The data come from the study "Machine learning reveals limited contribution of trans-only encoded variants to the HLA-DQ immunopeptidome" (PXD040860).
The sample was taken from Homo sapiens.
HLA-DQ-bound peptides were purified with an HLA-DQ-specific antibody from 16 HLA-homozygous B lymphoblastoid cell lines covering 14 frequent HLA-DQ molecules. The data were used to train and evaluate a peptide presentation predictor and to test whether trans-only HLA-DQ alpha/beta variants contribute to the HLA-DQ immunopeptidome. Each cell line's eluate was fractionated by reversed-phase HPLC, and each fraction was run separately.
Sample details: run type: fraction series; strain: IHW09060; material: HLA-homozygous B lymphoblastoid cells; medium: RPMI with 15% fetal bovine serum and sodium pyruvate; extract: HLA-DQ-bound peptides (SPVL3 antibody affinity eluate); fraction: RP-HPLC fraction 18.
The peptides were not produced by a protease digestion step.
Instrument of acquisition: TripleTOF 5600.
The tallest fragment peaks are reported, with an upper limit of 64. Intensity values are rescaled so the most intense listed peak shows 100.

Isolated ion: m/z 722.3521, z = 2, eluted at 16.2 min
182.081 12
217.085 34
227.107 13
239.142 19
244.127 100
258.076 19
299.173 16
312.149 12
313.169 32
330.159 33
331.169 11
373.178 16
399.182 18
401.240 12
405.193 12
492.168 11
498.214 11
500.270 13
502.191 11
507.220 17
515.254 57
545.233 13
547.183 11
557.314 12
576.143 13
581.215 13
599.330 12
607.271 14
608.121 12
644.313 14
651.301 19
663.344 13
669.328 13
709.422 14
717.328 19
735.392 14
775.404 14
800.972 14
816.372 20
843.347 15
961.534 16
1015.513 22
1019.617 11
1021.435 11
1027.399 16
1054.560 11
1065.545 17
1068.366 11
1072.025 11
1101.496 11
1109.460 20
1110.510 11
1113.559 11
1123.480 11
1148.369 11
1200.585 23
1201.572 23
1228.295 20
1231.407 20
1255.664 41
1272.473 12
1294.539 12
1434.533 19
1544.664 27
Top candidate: SELVQAVSDPSSPQ
Reliability: high, 99%
Modified residues: none
Formula: C60H98N16O25
Calculated monoisotopic mass: 1442.6889 Da
Cleavages seen: 9 of 13
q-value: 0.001
Source protein: Tripeptidyl-peptidase 1 (TPP1, O14773)
Peak labels:
182.081 12 none
217.085 34 b2
227.107 13 y2-17
239.142 19 none
244.127 100 y2
258.076 19 none
299.173 16 internal VQA
312.149 12 b3-18
313.169 32 none
330.159 33 b3
331.169 11 y3
373.178 16 internal AVSD
399.182 18 none
401.240 12 none
405.193 12 none
492.168 11 none
498.214 11 y5-17
500.270 13 none
502.191 11 none
507.220 17 none
515.254 57 y5
545.233 13 none
547.183 11 none
557.314 12 b5
576.143 13 none
581.215 13 none
599.330 12 none
607.271 14 none
608.121 12 none
644.313 14 none
651.301 19 none
663.344 13 none
669.328 13 none
709.422 14 b7-18
717.328 19 y7
735.392 14 none
775.404 14 none
800.972 14 none
816.372 20 y8
843.347 15 none
961.534 16 none
1015.513 22 y10
1019.617 11 none
1021.435 11 none
1027.399 16 none
1054.560 11 none
1065.545 17 none
1068.366 11 none
1072.025 11 none
1101.496 11 none
1109.460 20 none
1110.510 11 none
1113.559 11 b11
1123.480 11 none
1148.369 11 none
1200.585 23 b12
1201.572 23 b12 iso1
1228.295 20 none
1231.407 20 none
1255.664 41 none
1272.473 12 none
1294.539 12 none
1434.533 19 none
1544.664 27 none